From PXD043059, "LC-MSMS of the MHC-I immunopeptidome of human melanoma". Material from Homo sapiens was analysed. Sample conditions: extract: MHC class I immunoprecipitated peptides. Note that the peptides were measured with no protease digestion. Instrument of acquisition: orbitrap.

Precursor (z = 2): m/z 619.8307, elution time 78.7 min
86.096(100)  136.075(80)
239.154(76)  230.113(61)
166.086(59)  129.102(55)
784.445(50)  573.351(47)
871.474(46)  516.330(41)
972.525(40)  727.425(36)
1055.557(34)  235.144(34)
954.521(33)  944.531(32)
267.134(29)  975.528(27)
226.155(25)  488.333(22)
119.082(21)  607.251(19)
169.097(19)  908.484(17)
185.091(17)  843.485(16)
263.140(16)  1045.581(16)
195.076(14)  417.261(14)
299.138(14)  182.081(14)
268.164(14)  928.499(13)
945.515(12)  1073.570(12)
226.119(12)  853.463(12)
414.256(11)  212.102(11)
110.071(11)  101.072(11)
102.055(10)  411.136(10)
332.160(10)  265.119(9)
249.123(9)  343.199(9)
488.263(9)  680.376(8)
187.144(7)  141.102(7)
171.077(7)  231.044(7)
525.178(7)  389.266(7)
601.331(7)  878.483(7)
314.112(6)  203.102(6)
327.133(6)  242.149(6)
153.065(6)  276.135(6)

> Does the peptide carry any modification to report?
None to report.

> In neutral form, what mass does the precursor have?
1237.647 Da, from (m/z − 1.00728) × 2.

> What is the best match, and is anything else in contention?
RLFVGPGGSTTF - secure

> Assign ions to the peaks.
166.086: y1
267.134: y2
417.261: b3
516.330: b4
573.351: b5
727.425: b7
784.445: b8
871.474: b9
972.525: b10
1073.570: b11
249.123: y2-H2O
853.463: b9-H2O
954.521: b10-H2O
1055.557: b11-H2O
389.266: a3
488.333: a4
843.485: a9
944.531: a10
1045.581: a11
185.091: internal TT-H2O
203.102: internal TT
212.102: internal GPG
86.096: Imm-L/I

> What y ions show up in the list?
y1 and y2.

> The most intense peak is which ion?
The peak at m/z 86.096 comes from Imm-L/I, that is, the immonium ion of leucine or isoleucine.

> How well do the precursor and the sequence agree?
+1.1 ppm, based on a calculated m/z of 619.8300.

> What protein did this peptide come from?
EEIG family member 2 (EEIG2, Q5T8I3), residues 328 to 339.